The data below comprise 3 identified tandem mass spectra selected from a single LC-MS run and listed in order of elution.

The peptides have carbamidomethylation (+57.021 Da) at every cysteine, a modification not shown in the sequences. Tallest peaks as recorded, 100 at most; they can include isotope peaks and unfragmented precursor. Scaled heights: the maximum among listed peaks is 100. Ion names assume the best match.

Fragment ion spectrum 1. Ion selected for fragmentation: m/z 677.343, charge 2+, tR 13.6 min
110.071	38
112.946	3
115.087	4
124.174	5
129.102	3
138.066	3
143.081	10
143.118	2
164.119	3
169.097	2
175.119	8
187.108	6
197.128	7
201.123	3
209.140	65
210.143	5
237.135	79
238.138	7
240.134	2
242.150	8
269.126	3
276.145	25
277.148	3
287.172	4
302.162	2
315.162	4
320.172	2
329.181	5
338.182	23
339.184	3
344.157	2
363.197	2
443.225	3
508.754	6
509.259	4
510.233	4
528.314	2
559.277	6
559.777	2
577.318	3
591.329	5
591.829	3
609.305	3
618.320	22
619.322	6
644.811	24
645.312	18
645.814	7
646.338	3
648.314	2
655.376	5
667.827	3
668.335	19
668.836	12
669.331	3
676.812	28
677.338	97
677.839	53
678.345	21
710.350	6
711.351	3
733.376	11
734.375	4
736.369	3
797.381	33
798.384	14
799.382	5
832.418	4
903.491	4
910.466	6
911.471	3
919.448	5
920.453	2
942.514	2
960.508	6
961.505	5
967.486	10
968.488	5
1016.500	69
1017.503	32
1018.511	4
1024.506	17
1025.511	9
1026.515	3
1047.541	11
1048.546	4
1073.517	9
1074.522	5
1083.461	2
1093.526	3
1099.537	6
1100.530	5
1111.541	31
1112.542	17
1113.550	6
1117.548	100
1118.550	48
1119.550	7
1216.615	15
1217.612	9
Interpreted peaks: 110.071 = immonium H, 169.097 = internal SV-H2O, 175.119 = y1, 187.108 = internal SV, 201.123 = internal VT, 209.140 = a2, 210.143 = a2 M+1, 237.135 = b2, 238.138 = b2 M+1, 320.172 = b3-H2O, 338.182 = b3, 339.184 = b3 M+1, 508.754 = y10++, 509.259 = y10++ M+1, 559.277 = y11++, 559.777 = y11++ M+1, 618.320 = y6, 619.322 = y6 M+1, 668.335 = precursor-H2O++, 668.836 = precursor-H2O++ M+1, 669.331 = precursor-H2O++ M+2, 677.338 = precursor++, 677.839 = precursor++ M+1, 678.345 = precursor++ M+2, 832.418 = y8, 919.448 = y9, 920.453 = y9 M+1, 1016.500 = y10, 1017.503 = y10 M+1, 1018.511 = y10 M+2, 1099.537 = y11-H2O, 1100.530 = y11-H2O M+1, 1117.548 = y11, 1118.550 = y11 M+1, 1119.550 = y11 M+2, 1216.615 = y12, 1217.612 = y12 M+1
Possible sequences: {"HVTPSVDGLGSER": "99%"}
Monoisotopic mass: 1352.6684 Da
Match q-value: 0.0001
Probable second peptide in the scan: AAVSGGISTVM(+15.99)STR, 2+, precursor 676.85. Ions: 143.081 = b2, 242.150 = b3, 329.181 = b4, 363.197 = y3, 443.225 = b6, 510.233 = y4, 609.305 = y5, 710.350 = y6, 797.381 = y7, 910.466 = y8, 967.486 = y9, 1024.506 = y10, 1111.541 = y11

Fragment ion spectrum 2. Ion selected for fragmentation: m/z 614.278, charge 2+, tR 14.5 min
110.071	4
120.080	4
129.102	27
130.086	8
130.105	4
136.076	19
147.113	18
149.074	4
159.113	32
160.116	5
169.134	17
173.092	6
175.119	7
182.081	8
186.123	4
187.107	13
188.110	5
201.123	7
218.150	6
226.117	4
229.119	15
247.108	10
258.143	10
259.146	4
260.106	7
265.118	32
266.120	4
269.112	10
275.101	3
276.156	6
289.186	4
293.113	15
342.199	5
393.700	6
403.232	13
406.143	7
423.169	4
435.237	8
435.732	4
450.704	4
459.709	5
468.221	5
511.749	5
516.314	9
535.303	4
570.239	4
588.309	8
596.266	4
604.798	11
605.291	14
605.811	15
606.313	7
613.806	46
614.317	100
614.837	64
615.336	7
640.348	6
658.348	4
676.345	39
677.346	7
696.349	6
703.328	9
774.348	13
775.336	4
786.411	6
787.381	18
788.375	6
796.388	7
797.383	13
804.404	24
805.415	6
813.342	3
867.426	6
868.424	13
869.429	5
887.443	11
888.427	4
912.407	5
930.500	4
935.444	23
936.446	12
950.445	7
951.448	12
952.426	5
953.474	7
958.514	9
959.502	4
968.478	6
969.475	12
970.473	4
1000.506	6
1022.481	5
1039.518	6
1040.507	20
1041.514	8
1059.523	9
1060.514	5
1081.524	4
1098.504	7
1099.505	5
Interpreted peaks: 129.102 = y1-H2O, 130.086 = y1-NH3, 130.105 = y1-H2O M+1, 136.076 = immonium Y, 147.113 = y1, 201.123 = y2-NH3, 218.150 = y2, 265.118 = a2, 266.120 = a2 M+1, 275.101 = b2-H2O, 289.186 = y3, 293.113 = b2, 403.232 = y4, 406.143 = b3-H2O, 423.169 = internal YMQ, 459.709 = y8-NH3++, 468.221 = y8++, 516.314 = y5, 676.345 = y6, 677.346 = y6 M+1, 787.381 = y7-NH3, 804.404 = y7, 935.444 = y8, 936.446 = y8 M+1, 1098.504 = y9, 1099.505 = y9 M+1
Possible sequences: {"EYMQCINAAK": "99%"}
Monoisotopic mass: 1226.5424 Da
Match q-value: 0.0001
Protein's organism: Scophthalmus maximus

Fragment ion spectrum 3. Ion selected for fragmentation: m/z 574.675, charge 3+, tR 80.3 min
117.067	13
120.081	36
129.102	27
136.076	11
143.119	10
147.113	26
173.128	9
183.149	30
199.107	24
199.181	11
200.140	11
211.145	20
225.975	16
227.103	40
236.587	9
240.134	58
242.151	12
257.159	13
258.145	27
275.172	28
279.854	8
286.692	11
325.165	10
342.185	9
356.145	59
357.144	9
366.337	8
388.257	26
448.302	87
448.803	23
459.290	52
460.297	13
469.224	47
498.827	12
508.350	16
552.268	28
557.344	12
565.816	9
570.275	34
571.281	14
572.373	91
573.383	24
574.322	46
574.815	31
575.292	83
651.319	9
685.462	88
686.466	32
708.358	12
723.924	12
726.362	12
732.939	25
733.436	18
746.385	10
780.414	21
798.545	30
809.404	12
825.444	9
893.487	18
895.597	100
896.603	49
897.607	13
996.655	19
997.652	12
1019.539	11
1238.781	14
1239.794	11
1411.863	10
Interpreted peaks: 117.067 = a2, 129.102 = y1-H2O, 147.113 = y1, 183.149 = internal LP-CO, 199.107 = internal TP, 211.145 = internal LP, 227.103 = internal PE, 240.134 = b3-H2O, 242.151 = internal IQ, 257.159 = y2-H2O, 258.145 = b3, 275.172 = y2, 286.692 = y5++, 356.145 = internal PEE, 388.257 = y3, 448.302 = y8++, 448.803 = y8++ M+1, 459.290 = y4, 460.297 = y4 M+1, 498.827 = y9++, 508.350 = internal PLILA, 570.275 = internal PEELT, 571.281 = internal PEELT M+1, 572.373 = y5, 685.462 = y6, 686.466 = y6 M+1, 708.358 = b7-H2O, 723.924 = y13-H2O++, 726.362 = b7, 732.939 = y13++, 733.436 = y13++ M+1, 798.545 = y7, 809.404 = b8-H2O, 895.597 = y8, 896.603 = y8 M+1, 897.607 = y8 M+2, 996.655 = y9, 997.652 = y9 M+1, 1019.539 = b10-H2O, 1238.781 = y11, 1239.794 = y11 M+1
Possible sequences: {"GSLPEELTPLILAIQK": "99%"}
Monoisotopic mass: 1720.9975 Da
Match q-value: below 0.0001
Protein's organism: Scophthalmus maximus

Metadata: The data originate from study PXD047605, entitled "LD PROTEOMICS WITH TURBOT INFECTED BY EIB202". Species of origin: Scophthalmus maximus. Conditions of this sample: material: liver lipid droplets; time: 48 hours post-injection; treatment: PBS injection (control). The peptides result from digestion with trypsin. Run on Q Exactive HF, fragmented with HCD.